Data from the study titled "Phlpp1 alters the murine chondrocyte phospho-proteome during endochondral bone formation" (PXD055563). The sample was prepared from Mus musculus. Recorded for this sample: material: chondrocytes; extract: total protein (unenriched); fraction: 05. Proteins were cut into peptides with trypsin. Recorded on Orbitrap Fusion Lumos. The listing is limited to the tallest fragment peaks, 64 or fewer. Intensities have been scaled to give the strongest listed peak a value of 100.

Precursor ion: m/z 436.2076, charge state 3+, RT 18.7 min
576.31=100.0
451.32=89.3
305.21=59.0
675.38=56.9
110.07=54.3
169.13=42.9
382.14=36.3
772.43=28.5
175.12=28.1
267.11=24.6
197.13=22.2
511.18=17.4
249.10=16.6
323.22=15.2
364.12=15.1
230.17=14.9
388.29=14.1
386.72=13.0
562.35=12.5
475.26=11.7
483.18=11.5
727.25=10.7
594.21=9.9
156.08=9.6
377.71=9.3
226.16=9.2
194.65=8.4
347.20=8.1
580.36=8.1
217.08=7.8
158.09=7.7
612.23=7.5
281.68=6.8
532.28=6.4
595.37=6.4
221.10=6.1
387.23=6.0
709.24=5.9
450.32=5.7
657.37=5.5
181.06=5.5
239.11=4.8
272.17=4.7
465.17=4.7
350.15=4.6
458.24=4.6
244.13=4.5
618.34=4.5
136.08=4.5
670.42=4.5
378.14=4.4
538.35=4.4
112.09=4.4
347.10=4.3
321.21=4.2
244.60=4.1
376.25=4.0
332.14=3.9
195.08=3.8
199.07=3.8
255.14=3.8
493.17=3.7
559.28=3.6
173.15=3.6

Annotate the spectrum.
H immonium at 110.07 | a2 at 217.08 | y1^2 at 226.16 | y2-H2O^2 at 281.68 | intact tag at 305.21 | b3 at 382.14 | y1 at 451.32 | a4 at 483.18 | b4-H2O at 493.17 | b4 at 511.18 | y2-H2O at 562.35 | y2 at 580.36 | b5-H2O at 594.21 | b5 at 612.23 | b6-H2O at 709.24 | b6 at 727.25

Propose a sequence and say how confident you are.
1. DEHETDEK[+304.2071]: 98%

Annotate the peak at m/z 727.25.
m/z 727.25 is due to b6, that is, the first 6 residues (DEHETD), charge 1+.

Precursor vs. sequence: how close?
The calculated m/z equals 436.2076; accordingly, the error equals 0.0 ppm.

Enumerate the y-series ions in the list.
y1 and y2.